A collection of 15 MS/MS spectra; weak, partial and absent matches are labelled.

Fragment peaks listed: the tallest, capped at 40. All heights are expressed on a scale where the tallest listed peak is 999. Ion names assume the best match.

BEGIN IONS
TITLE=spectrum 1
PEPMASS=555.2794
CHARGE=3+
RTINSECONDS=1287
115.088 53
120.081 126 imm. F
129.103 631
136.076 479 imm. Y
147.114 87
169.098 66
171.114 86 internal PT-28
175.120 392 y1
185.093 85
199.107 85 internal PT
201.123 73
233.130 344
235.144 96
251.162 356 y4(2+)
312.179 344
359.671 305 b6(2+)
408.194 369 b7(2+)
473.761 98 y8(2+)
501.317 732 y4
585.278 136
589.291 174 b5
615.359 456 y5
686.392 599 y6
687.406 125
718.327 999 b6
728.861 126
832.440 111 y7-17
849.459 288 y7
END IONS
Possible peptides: {"(+57.02)-GGNRFEPYANPTKR": "70%"}

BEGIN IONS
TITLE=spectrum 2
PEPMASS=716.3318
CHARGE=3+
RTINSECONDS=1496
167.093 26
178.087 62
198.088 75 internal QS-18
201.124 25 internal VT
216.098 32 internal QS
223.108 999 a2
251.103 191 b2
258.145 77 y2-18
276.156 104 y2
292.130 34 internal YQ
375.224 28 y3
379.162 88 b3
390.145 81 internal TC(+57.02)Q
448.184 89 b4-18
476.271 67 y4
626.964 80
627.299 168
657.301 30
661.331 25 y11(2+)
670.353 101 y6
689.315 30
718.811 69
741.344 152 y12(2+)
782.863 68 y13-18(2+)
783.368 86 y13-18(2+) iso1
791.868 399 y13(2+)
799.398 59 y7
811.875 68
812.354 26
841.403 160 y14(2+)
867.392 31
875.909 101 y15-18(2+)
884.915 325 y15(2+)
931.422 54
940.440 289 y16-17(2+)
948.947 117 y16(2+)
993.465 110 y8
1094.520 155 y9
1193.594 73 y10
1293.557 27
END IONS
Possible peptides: {"SYQSVTC(+57.02)QVTH(+57.02)EGHTVEK": "85%"}
Chemical formula: C89H139N27O33S; Order not shown by the fragments: S1-Y2, G13-H14, E17-K18

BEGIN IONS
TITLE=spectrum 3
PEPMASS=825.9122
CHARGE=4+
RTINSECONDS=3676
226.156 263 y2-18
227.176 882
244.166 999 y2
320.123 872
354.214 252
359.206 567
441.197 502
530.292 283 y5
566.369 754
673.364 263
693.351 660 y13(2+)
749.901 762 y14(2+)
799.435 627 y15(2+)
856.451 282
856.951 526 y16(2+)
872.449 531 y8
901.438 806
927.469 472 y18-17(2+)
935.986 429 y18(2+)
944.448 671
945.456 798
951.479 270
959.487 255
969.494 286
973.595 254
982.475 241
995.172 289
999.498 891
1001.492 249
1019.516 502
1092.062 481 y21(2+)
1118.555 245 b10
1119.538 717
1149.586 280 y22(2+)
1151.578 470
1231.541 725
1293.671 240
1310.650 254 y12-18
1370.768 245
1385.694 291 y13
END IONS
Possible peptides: {"NGFIQSLKDDPSQSAN(+0.98)VLGEAQKLNDSQAPK": "60%", "N(+0.98)GFIQSLKDDPSQSANVLGEAQKLNDSQAPK": "30%"}
The fragments leave the site open.

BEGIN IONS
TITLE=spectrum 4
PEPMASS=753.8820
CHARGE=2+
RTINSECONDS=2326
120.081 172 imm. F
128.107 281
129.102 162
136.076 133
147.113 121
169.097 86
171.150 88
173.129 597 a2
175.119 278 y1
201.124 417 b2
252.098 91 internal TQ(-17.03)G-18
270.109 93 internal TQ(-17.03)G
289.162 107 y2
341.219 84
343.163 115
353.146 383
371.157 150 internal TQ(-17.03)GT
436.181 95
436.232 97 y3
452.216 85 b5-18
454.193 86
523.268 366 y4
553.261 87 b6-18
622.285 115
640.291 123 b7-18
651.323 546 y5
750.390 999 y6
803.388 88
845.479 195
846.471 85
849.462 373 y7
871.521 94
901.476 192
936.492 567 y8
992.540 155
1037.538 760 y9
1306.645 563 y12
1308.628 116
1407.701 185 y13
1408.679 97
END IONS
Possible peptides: {"VTQ(-17.03)GTTSVVQSFNR": "70%"}

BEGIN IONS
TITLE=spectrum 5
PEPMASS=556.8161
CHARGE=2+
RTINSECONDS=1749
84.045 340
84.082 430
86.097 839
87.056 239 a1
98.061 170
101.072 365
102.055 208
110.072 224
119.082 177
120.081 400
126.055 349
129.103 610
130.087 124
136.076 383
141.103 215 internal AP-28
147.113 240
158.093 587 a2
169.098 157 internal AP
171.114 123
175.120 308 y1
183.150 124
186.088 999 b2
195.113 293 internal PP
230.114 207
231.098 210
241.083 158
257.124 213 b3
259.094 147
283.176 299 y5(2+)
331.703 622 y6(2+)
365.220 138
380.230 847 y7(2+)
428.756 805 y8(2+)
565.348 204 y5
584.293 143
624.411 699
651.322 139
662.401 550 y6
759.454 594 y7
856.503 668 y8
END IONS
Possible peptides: {"(+57.02)-GAAPPPPPVPR": "70%"}

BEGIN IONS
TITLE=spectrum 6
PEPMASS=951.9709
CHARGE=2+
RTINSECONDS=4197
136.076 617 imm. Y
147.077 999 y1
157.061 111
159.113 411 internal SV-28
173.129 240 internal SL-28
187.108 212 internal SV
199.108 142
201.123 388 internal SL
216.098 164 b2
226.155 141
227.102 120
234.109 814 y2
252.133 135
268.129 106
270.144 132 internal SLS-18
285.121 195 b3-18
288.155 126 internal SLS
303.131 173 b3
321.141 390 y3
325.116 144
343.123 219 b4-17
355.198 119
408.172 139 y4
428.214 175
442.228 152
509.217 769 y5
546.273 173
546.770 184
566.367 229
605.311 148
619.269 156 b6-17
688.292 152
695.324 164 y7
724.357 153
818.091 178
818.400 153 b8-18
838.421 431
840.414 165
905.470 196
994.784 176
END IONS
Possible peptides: {"QSSGLYSLSSVVSVTSSSQ": "90%"}
Chemical formula: C79H131N21O33; Peptide ends: one end was not made by the enzyme; Order not shown by the fragments: Q1-S2, G4-V12, S13-V14

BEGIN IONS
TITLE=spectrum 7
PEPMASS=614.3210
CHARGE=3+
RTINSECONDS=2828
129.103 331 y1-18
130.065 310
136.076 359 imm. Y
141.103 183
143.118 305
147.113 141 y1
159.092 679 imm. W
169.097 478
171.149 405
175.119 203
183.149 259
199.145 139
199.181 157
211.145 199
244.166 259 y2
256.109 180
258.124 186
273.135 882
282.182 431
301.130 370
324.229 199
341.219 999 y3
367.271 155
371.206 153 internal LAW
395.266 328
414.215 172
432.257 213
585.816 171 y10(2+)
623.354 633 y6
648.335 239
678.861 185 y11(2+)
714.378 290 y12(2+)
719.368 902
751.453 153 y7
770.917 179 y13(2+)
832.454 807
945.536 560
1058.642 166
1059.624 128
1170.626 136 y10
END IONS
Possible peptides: {"GNELAWYQQKPGQPPK": "90%"}
Chemical formula: C84H125N23O24; Peptide ends: one end was not made by the enzyme; Order not shown by the fragments: G1-E3, Y7-Q9, P11-Q13

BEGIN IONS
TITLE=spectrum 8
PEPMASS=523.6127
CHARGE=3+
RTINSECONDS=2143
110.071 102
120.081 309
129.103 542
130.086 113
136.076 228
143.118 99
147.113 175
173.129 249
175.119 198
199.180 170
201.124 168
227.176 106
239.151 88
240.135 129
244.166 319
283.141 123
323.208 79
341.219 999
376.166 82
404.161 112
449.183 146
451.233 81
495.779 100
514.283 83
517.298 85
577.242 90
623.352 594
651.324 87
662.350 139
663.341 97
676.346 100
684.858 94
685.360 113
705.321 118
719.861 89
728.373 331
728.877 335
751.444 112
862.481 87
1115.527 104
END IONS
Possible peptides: unknown

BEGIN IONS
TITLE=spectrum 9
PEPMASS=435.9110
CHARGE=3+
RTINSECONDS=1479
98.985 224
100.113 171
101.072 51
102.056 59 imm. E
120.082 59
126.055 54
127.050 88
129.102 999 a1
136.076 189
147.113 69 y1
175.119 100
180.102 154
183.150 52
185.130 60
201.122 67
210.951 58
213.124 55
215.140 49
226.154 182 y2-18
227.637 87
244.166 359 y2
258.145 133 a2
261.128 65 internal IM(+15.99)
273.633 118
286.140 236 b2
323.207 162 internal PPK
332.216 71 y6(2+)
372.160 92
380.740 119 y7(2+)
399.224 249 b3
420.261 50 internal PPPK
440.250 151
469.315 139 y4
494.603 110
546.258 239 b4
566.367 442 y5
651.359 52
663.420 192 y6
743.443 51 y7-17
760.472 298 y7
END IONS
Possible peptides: {"(+57.02)-VEIM(+15.99)PPPPKPK": "65%", "VE(+57.02)IM(+15.99)PPPPKPK": "10%"}
The fragments leave the site open.

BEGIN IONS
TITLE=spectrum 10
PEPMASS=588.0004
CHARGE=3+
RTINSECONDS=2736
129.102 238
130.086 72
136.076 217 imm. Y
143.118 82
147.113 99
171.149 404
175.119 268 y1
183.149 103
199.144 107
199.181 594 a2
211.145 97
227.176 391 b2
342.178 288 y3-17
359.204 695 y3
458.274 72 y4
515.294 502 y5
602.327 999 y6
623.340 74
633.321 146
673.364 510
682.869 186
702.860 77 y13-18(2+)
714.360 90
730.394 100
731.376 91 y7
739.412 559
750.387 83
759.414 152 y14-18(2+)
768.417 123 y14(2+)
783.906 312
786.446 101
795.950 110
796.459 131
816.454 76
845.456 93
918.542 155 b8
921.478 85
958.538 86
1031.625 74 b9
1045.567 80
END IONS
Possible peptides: {"LLIYKAS(+27.99)TLESGVPSR": "50%", "LLIYKAST(+27.99)LESGVPSR": "15%", "LLIYK(+27.99)ASTLESGVPSR": "15%"}
The fragments leave the site open.

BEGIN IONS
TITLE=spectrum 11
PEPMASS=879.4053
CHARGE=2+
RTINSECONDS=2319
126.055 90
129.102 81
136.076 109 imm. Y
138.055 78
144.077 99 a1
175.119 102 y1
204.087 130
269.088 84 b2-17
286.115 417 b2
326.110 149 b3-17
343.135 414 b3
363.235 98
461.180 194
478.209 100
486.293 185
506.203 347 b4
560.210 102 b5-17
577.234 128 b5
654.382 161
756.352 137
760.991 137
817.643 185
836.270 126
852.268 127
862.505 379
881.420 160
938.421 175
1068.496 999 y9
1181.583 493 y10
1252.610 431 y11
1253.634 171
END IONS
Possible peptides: {"(+57.02)-NNGYAISTPTSEQYR": "30%"}

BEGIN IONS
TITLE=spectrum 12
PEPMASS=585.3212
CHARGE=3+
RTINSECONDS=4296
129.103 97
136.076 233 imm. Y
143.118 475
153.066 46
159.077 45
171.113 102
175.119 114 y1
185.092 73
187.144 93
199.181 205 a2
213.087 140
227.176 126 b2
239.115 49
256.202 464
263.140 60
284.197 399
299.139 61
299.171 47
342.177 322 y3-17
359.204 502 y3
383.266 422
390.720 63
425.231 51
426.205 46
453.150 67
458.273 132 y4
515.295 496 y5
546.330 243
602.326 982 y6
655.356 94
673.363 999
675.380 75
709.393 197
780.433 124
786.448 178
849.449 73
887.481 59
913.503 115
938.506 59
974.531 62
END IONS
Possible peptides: {"LLIKYASQ(+0.98)SFSGVPSR": "70%", "LLIKYASQSFSGVPSR at M+1": "15%"}
The extra dalton could be deamidation or an isotope peak.

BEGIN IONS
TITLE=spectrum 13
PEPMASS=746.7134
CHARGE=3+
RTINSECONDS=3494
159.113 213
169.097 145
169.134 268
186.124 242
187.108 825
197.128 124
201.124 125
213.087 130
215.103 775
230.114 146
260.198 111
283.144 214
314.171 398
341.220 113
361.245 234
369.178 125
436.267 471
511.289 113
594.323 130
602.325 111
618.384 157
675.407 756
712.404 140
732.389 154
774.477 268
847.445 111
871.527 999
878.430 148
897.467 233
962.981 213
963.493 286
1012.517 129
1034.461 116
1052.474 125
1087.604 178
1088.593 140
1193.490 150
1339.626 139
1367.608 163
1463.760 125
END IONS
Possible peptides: not identified

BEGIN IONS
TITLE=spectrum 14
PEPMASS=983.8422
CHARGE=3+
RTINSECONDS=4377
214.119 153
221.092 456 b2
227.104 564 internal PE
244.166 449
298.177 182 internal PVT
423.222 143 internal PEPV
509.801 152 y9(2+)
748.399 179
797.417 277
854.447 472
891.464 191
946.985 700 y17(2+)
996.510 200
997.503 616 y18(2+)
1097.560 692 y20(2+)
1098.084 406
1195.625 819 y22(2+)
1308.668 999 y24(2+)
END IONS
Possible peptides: {"GYLPEPVTVTWNSGTLTN(+0.98)GVRTFPSVR": "85%"}
Chemical formula: C133H205N35O41; Order not shown by the fragments: G1-Y2, P4-E5, P6-V7, T8-V9, W11-N18, G19-R27

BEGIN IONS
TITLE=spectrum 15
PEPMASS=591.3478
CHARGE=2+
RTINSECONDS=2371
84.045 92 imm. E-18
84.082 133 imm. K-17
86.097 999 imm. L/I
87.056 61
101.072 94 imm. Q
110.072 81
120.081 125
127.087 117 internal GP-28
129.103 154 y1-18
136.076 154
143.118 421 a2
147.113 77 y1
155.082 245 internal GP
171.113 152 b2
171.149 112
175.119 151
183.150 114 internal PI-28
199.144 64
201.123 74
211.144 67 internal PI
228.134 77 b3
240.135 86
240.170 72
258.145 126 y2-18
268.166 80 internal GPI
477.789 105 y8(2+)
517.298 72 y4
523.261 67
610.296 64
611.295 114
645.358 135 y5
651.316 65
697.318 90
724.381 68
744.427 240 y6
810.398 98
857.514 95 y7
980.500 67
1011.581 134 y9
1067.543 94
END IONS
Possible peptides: {"AVGPIVQLQEK": "99%"}
Chemical formula: C53H92N14O16; Peptide ends: one end was not made by the enzyme; Order not shown by the fragments: A1-V2, L8-E10

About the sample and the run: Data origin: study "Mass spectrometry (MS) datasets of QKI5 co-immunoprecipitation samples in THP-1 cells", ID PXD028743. Species: Homo sapiens. Conditions of this sample: strain: THP-1; material: nuclear lysate; treatment: anti-QKI5 immunoprecipitation. The proteins had been digested by trypsin. MS/MS on Q Exactive, fragmentation by HCD.